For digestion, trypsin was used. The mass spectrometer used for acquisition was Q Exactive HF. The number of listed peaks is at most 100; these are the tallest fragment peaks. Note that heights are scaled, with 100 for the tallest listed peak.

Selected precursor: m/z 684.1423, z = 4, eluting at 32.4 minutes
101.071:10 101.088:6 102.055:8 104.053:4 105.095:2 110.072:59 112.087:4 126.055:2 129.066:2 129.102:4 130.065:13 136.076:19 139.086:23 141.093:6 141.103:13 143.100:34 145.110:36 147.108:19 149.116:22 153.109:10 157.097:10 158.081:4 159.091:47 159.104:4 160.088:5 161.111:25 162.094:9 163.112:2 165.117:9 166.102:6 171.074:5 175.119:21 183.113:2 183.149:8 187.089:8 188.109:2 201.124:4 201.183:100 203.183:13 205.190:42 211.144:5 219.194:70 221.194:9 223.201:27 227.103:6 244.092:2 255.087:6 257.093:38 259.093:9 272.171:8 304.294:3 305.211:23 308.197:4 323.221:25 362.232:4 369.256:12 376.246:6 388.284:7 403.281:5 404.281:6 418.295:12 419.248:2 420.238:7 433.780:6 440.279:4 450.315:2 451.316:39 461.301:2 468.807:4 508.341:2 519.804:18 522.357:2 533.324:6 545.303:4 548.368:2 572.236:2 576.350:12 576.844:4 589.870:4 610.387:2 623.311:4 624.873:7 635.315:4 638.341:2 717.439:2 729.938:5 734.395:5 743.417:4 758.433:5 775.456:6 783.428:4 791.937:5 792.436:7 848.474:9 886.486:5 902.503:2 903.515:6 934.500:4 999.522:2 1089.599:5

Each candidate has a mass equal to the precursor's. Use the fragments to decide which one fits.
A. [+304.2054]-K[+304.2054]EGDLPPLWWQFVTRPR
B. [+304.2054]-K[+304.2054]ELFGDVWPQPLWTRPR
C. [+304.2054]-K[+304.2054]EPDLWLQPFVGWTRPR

A ([+304.2054]-K[+304.2054]EGDLPPLWWQFVTRPR). Count of matched b and y ions: 17 for A, 5 for B and 5 for C.

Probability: 99%
Peaks accounted for: y1 = 175.119 | y2 = 272.171 | y6 = 775.456 | y7 = 903.515 | y8 = 1089.599 | y8²⁺ = 545.303 | y9²⁺ = 638.341 | y11²⁺ = 743.417 | y12²⁺ = 791.937 | y13²⁺ = 848.474 | y15²⁺ = 934.500 | b1²⁺ = 369.256 | b2²⁺ = 433.780 | b4²⁺ = 519.804 | b5²⁺ = 576.350 | b6²⁺ = 624.873 | b8²⁺ = 729.938 | y6-NH3 = 758.433 | y7-NH3 = 886.486 | y11-H2O²⁺ = 734.395 | y12-NH3²⁺ = 783.428 | Imm-Q = 101.071 | Imm-E = 102.055 | Imm-R-NH3 = 112.087 | Imm-W = 159.091 | intact tag = 305.211 | y12²⁺ isotope = 792.436